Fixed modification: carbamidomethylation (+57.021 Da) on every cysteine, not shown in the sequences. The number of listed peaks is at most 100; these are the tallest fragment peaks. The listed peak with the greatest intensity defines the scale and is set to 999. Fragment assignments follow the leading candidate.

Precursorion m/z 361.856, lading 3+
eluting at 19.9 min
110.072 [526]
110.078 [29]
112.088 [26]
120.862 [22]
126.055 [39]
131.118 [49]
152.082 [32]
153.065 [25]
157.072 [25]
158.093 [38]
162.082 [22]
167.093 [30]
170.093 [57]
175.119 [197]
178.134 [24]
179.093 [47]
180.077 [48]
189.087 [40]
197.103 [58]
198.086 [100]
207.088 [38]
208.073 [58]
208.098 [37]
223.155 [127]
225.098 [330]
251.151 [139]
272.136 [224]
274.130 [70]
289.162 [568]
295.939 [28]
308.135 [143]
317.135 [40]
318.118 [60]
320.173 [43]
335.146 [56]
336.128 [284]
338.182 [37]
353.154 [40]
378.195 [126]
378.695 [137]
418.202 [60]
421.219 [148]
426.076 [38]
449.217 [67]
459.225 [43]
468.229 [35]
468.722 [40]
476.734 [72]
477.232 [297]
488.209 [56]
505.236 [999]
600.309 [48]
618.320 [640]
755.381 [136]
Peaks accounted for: 505.236 [y4]; 618.320 [y5]; 289.162 [y2]; 110.072 [Imm-H]; 225.098 [int(SH)]; 272.136 [y2-NH3]; 175.119 [y1]; 251.151 [int(HI)]; 755.381 [y6]; 223.155 [int(HI-CO)]; 378.195 [y6^2+]; 476.734 [y8-H2O^2+]; 449.217 [b4-NH3]; 418.202 [y3]; 197.103 [int(SH-CO)]; 335.146 [int(QSH-H2O)]; 488.209 [y4-NH3]; 600.309 [y5-H2O]; 320.173 [int(SHI-H2O)]; 353.154 [int(QSH)]; 207.088 [int(SH-H2O)]; 158.093 [y1-NH3]; 338.182 [int(SHI)]; 112.088 [Imm-R-NH3]
Candidate: IQSHISENR - very strong
Modified residues: none
Cleavages seen: 6 of 8
From protein: Guanine deaminase (GDA, Q9Y2T3)
Protein positions: 237-245
Protein's organism: Homo sapiens

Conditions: Sample species: Homo sapiens. Fragmentation was done with HCD.